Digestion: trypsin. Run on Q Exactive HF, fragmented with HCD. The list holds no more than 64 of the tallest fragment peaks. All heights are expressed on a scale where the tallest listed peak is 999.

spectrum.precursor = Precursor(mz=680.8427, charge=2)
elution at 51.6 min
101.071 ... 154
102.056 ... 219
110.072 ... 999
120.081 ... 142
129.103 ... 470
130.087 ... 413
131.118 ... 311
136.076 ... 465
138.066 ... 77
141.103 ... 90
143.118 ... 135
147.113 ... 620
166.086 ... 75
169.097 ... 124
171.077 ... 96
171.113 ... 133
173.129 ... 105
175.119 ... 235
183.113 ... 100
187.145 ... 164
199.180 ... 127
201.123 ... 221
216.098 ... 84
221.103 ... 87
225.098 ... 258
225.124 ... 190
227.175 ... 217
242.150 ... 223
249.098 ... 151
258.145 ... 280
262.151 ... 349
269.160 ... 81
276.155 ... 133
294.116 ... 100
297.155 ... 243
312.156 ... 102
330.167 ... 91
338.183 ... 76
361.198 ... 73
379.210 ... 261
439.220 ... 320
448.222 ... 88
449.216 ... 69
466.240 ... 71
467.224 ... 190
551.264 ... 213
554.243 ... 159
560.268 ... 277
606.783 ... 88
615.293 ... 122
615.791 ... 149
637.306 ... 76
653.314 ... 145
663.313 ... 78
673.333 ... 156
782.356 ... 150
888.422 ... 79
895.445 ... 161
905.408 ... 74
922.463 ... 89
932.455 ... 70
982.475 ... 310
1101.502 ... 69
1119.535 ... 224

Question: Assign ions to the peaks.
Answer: Imm-Q (101.071); Imm-E (102.056); Imm-H (110.072); y1-18 (129.103); y1-17 (130.087); Imm-Y (136.076); y1 (147.113); int(SI-28) (173.129); int(SI-18) (183.113); int(SI) (201.123); int(HS) (225.098); b2-17 (225.124); b2 (242.150); y2-18 (258.145); y2 (276.155); int(SIE-18) (312.156); int(SIE) (330.167); int(HSI) (338.183); b3-18 (361.198); b3 (379.210); y3 (439.220); y7^2+ (448.222); b4-17 (449.216); b4 (466.240); int(HSIE) (467.224); y9-18^2+ (551.264); y4 (554.243); y9^2+ (560.268); y10-18^2+ (615.293); y10-17^2+ (615.791); y5 (653.314); y6 (782.356); y7 (895.445); b8 (922.463); y8 (982.475); y9 (1119.535)

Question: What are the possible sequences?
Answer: IQHSIEVDYEK, probability 99%

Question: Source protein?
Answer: Ig-like and fibronectin type-III domain-containing protein 2 (igdb-2, O18023, Caenorhabditis elegans), residues 96 to 106.

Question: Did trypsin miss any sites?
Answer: There are none.